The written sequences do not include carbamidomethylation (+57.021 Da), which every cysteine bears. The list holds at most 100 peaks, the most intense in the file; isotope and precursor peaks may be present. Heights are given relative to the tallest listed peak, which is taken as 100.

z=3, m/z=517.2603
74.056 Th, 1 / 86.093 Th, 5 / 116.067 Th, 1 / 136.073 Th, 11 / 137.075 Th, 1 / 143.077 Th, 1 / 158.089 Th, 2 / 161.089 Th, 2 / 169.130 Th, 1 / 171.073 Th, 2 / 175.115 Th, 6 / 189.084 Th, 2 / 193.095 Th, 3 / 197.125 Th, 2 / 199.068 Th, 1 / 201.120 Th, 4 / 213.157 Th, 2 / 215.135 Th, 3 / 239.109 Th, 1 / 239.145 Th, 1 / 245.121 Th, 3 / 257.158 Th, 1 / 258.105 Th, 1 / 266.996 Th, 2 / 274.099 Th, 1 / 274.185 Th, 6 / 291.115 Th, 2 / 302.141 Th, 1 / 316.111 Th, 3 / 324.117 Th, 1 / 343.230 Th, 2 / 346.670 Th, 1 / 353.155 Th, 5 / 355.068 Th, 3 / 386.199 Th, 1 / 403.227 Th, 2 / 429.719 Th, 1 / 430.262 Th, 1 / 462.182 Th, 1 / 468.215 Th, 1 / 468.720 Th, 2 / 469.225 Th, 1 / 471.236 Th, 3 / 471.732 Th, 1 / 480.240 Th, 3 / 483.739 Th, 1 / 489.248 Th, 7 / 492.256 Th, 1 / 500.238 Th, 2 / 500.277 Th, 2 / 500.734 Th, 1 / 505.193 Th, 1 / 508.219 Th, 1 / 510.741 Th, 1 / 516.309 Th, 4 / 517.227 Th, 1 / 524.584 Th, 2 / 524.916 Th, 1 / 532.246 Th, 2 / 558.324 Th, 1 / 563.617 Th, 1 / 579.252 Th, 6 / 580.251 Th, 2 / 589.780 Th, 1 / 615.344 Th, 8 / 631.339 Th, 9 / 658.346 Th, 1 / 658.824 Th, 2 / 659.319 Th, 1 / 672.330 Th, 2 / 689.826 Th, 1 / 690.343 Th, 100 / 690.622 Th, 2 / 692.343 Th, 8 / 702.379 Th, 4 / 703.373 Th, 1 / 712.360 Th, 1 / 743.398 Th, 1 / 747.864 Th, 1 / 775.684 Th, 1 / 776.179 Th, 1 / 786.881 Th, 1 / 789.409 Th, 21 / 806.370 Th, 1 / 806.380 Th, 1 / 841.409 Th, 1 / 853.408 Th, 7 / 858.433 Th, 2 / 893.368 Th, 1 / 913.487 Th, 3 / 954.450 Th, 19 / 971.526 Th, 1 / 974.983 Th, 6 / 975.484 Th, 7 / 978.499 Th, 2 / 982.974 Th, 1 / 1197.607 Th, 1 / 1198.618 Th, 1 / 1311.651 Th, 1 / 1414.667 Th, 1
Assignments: b6+ at 692.343 | y7+ at 615.344 | b5+ at 579.252 | b3+ at 353.155 | y9+ at 858.433 | y3+ at 343.230 | b5+ M+1 at 580.251 | b7+ at 806.380 | y6+ at 558.324 | b8++ at 468.215 | y12+ M+1 at 1198.618 | y4+ at 430.262 | y12+ at 1197.607 | y9-NH3+ at 841.409 | y13+ at 1311.651 | b6++ at 346.670 | y10+ at 971.526 | y9++ at 429.719
What it could be:
  HTNPEINEGGASPVK: 90%
Monoisotopic mass: 1548.7532 Da

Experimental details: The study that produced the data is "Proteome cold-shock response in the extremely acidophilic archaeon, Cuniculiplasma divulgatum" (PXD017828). Sample from Cuniculiplasma divulgatum. Experimental condition: strain: S5 (JCM 30642T); material: cells; medium: modified DSMZ medium 88. The protein sample was treated with trypsin for digestion.